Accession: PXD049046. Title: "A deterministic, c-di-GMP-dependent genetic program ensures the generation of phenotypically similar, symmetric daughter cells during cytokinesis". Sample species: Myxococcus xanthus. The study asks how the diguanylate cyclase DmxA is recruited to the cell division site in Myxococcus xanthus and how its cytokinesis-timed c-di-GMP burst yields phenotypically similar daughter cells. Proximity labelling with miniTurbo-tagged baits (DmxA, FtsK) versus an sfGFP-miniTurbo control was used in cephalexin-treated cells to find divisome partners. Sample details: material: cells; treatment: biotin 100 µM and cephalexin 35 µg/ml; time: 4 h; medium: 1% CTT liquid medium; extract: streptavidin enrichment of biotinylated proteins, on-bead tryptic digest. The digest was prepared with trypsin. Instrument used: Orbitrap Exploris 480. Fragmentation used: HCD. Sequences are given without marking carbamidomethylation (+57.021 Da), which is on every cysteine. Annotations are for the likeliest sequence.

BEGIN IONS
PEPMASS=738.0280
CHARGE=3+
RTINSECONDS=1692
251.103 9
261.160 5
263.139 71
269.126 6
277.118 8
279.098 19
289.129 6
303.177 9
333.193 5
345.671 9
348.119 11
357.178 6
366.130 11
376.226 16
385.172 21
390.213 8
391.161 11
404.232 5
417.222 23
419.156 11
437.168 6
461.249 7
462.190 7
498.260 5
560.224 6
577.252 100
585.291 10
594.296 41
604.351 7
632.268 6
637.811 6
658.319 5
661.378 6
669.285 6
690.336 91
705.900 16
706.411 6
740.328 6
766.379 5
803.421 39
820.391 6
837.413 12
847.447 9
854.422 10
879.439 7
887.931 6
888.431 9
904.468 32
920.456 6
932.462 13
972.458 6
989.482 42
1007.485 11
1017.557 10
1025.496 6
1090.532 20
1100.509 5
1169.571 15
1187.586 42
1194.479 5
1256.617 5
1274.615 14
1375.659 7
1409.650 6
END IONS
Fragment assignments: y2 at 303.177, y3 at 417.222, y4 at 577.252, y4^2 at 289.129, y5 at 690.336, y5^2 at 345.671, y6 at 803.421, y7 at 932.462, y8 at 989.482, y9 at 1090.532, y10 at 1187.586, y10^2 at 594.296, y11 at 1274.615, y11^2 at 637.811, y12 at 1375.659, b2 at 263.139, b3 at 376.226, b6 at 766.379, b7 at 837.413, b9 at 1025.496, b13 at 1409.650, y4-17 at 560.224, y8-17 at 972.458, y10-18 at 1169.571, y10-18^2 at 585.291, y11-18 at 1256.617, b7-17 at 820.391, b8-18 at 920.456, b9-18 at 1007.485, int. IF at 261.160, int. FE at 277.118, int. ATSP at 357.178, int. PTGE at 385.172, int. FEN at 391.161
Hits:
  VYIFENATSPTGELLCNQR, 0.99
Formula: C96H150N26O32S
Error: -0.4 ppm
Explained intensity: 73%
From protein: GAF domain-containing protein (HNV28_24975, A0A7Y4ILZ2)
Protein positions: 42-60
Protein's organism: Myxococcus xanthus
Residues whose order the peaks leave open: V1-Y2, F4-N6, Q18-R19